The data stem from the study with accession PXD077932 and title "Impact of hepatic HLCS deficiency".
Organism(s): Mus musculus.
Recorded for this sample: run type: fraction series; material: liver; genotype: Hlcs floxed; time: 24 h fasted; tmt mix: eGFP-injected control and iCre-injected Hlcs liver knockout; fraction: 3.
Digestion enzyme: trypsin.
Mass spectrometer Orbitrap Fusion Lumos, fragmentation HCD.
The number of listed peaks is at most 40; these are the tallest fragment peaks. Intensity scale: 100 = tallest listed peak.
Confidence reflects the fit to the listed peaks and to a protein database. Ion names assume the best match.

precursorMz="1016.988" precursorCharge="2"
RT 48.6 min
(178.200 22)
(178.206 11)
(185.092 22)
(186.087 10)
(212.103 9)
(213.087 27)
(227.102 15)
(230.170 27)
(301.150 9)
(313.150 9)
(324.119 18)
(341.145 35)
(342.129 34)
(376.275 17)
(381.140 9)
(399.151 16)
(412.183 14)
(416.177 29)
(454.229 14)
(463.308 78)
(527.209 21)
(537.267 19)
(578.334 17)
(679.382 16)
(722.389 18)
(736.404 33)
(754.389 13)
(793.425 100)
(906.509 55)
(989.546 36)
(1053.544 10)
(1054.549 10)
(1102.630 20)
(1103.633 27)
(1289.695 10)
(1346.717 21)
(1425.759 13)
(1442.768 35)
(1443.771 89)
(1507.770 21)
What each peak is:
- y1, 376.275
- y2, 463.308
- y3, 578.334
- y4, 679.382
- y5, 736.404
- y6, 793.425
- y7, 906.509
- y8, 1053.544
- b2, 213.087
- b3, 342.129
- b4, 399.151
- b5, 527.209
- y8-CH4SO, 989.546
- y9-CH4SO, 1102.630
- y13-CH4SO, 1442.768
- b3-H2O, 324.119
- b4-H2O, 381.140
- a2, 185.092
- int. GQ, 186.087
- int. PGG, 212.103
- int. PE, 227.102
- int. PGGE, 341.145
- int. PEGQ, 412.183
- int. PGGEL, 454.229
- tag ion, 230.170
- y8 M+1, 1054.549
- y9-CH4SO M+1, 1103.633
Shortlist:
- DPEGQPGGELM(+15.99)LGGTDSK(+229.16) (confidence 98%)
Modifications: oxidation on M11 and a TMT 6/10/11-plex tag on K18
Elemental formula: C81[13C]4H138N21[15N]O33S
Bonds covered: 12 of 17
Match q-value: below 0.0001
Residues whose order the peaks leave open: D1-P2, P6-L10